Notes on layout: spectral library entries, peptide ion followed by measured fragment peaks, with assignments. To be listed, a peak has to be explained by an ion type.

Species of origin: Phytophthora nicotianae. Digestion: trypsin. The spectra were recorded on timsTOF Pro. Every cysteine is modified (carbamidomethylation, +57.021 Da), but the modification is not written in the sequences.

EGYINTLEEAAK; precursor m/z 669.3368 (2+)
(332.122, 2) (b3-H2O)
(350.135, 7) (b3)
(372.204, 3) (y7-H2O++)
(445.206, 3) (b4-H2O)
(485.768, 2) (y9-H2O++)
(529.257, 4) (y5-H2O)
(547.277, 13) (y5)
(660.349, 37) (y6)
(660.829, 6) (precursor-NH3++)
(743.392, 5) (y7-H2O)
(761.409, 38) (y7)
(773.386, 6) (b7-H2O)
(774.369, 2) (b7-NH3)
(857.441, 3) (y8-H2O)
(858.425, 22) (y8-NH3)
(875.449, 100) (y8)
(971.510, 4) (y9-NH3)
(988.534, 34) (y9)
(1151.593, 5) (y10)
(1337.669, 32) (precursor)
How sure: high

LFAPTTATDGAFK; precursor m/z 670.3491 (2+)
(233.168, 5) (a2)
(261.160, 7) (b2)
(332.199, 6) (b3)
(638.315, 5) (y6)
(709.356, 6) (y7)
(810.401, 19) (y8)
(911.451, 19) (y9)
(1008.502, 100) (y10)
(1061.528, 5) (y11-H2O)
(1079.541, 52) (y11)
(1226.604, 4) (y12)
How sure: high

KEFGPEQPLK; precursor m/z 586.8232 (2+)
(577.813, 2) (precursor-H2O++)
(750.411, 1) (y7-H2O)
(768.427, 7) (y7)
(816.395, 11) (b7)
(915.497, 11) (y8)
(1026.528, 3) (b9)
(1044.540, 5) (y9)
(1172.636, 100) (precursor)
How sure: high

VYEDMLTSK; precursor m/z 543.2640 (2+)
(234.148, 1) (y2)
(235.146, 5) (a2)
(263.141, 1) (b2)
(335.195, 5) (y3)
(376.122, 2) (int(EDM))
(408.142, 4) (int(YED))
(448.283, 5) (y4)
(461.211, 2) (int(DMLT))
(485.216, 1) (y8-NH3++)
(489.207, 2) (b4-H2O)
(507.211, 1) (b4)
(561.313, 1) (y5-H2O)
(579.318, 11) (y5)
(676.344, 1) (y6-H2O)
(694.344, 31) (y6)
(805.379, 12) (y7-H2O)
(823.390, 100) (y7)
(968.442, 4) (y8-H2O)
(986.454, 58) (y8)
How sure: high